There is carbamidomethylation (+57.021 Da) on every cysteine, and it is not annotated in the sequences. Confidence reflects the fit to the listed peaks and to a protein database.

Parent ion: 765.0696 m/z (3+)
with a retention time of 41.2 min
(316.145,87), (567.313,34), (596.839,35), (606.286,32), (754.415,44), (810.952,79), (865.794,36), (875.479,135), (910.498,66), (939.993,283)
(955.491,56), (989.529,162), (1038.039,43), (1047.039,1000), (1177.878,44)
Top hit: TVDVEELSVEERNLLSVAYK
Probability: 90%
Calculated mass: 2292.1849 Da; Bond coverage: 8 of 19; Species: Arabidopsis thaliana; Precursor neutral mass: 2292.187 Da
Explained peaks:
* 1047.039 = y18++
* 939.993 = y16++
* 989.529 = y17++
* 875.479 = y15++
* 316.145 = b3
* 810.952 = y14++
* 754.415 = y13++
* 1038.039 = y18-H2O++
* 596.839 = y10++
* 567.313 = y5

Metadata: The biological material was derived from Arabidopsis thaliana. Sample details: material: rosette leaf, StrepTactin affinity eluate. The peptides result from digestion with trypsin. Instrument = Q Exactive.